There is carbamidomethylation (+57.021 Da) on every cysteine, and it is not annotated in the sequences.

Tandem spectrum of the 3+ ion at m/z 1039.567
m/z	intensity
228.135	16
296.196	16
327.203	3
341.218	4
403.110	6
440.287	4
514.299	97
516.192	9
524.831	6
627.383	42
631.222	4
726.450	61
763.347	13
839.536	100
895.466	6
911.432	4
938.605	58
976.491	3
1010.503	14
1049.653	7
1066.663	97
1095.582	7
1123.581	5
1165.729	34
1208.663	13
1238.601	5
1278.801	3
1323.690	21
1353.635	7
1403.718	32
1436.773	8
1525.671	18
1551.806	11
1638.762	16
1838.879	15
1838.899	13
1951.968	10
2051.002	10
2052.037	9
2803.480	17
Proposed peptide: ISIPEAERQALDIDDGDLVQVIVIPIER (prob. 99%)
Mods: none
Backbone bonds with an ion: 14 of 27
Protein: SpoVT-AbrB domain-containing protein (NVIE_002490, A0A060HGI1)
Taxon: Nitrososphaera viennensis
Observed mass: 3115.679 Da
Residues the ladder does not order: I1-I3, P4-A10, D15-D17, P25-R28
Explained peaks:
228.14  internal VQ
296.20  b3-H2O
327.20  internal VQV
341.22  internal LVQ
403.11  internal DDGD
440.29  internal LVQV
514.30  y4
524.83  y9-H2O^2
627.38  y5
726.45  y6
839.54  y7
911.43  b17-NH3^2
938.61  y8
976.49  b18^2
1066.66  y9
1095.58  b10
1165.73  y10
1208.66  b11
1323.69  b12
1436.77  b13
1551.81  b14
1838.88  b17
1951.97  b18
2803.48  y25

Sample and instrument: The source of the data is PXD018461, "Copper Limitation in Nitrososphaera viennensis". Organism of origin: Nitrososphaera viennensis EN76. Enzymatic digestion was performed using trypsin. Note that the instrument was Q Exactive Plus. Charge deconvolution was applied to those fragments whose charge was readable.